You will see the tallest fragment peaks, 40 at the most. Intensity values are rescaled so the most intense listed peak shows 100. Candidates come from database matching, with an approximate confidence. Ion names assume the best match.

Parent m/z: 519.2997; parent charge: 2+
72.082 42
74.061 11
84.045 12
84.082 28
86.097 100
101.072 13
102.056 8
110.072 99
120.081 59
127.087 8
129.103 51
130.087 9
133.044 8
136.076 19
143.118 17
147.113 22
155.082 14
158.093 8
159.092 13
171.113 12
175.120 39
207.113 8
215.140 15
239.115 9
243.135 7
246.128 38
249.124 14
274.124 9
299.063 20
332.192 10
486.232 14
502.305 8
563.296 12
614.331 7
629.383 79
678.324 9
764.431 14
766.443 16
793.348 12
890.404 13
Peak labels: [(74.06, "imm(T)"), (86.10, "imm(L/I)"), (110.07, "imm(H)"), (143.12, "a2"), (158.09, "y1-17"), (171.11, "b2"), (175.12, "y1"), (215.14, "internal LT"), (239.12, "internal TH"), (629.38, "y5"), (766.44, "y6")]
Match: GLTHPLLMR
Confidence: secure, 98%
Modified residues: none | Formula: C46H80N14O11S | Bonds covered: 4 of 8 | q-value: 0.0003 | From protein: Oxidoreductase (SRIMR7_21895, A0ABY3Z8M3) | Taxon: Streptomyces rimosus | Measured neutral mass: 1036.585 Da

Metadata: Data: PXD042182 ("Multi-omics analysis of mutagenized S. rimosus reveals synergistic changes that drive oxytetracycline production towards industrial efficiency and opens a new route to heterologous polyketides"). Species sampled: Streptomyces rimosus subsp. rimosus. enzyme=trypsin. Instrument used: Q Exactive HF. The peak lists were processed by MaxQuant, which moves fragments of known charge to their 1+ m/z.